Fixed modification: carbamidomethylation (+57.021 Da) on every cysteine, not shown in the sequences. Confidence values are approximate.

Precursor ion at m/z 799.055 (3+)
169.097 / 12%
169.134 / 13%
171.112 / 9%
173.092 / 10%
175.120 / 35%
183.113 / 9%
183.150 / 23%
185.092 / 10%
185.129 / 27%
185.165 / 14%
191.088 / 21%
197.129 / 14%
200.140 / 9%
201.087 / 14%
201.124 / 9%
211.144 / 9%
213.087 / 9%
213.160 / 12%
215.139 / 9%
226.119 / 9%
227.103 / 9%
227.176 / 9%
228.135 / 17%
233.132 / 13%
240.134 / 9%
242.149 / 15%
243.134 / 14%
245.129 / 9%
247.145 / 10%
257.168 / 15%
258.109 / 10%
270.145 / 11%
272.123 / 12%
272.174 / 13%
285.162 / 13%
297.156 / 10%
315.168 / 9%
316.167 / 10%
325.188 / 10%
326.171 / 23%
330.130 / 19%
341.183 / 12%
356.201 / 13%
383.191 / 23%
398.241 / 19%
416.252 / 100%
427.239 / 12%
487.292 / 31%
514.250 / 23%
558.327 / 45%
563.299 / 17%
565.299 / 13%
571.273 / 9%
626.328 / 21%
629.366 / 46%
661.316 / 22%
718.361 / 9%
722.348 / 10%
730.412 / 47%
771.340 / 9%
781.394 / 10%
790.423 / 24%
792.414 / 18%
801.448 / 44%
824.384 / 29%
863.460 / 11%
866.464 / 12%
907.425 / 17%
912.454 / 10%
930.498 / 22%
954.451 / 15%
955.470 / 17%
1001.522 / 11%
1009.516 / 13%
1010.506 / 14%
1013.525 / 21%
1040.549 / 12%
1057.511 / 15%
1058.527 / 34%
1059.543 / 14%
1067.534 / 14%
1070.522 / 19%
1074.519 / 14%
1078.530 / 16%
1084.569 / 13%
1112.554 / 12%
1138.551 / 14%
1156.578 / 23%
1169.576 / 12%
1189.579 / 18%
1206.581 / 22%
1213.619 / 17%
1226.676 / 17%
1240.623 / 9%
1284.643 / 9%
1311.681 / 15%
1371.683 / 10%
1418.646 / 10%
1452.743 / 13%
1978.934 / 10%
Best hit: ALEEAFYPLDGMGAEATAAAPTAK (99%)
Modifications: none | Theoretical neutral mass: 2394.1413 Da | Intensity explained: 42% | Backbone bonds with an ion: 14 of 23 | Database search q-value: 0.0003 | Species: Streptomyces rimosus | Measured neutral mass: 2394.143 Da
Peaks accounted for:
y4 416.25
y8 730.41
y7 629.37
y6 558.33
y9 801.45
y12 1058.53
y5 487.29
b7 824.38
b2 185.13
PLD internal 326.17
b5 514.25
PLDG internal 383.19
y10 930.50
b11 1206.58
b6 661.32
EEA internal 330.13
y4-18 398.24
y13 1189.58
y12-18 1040.55
AAPT internal 341.18
AEA internal 272.12
y11 1001.52
APT internal 270.15
GAE internal 258.11
y2-17 201.12
AAP internal 240.13
ATAA internal 315.17
y2-18 200.14

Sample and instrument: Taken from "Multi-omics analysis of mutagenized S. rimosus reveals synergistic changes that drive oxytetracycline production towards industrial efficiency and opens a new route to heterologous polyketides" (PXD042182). In terms of species, the sample is from Streptomyces rimosus subsp. rimosus. Protease for the digest: trypsin. Acquired on Q Exactive HF. The software merged each recognised isotope cluster into one peak at charge 1.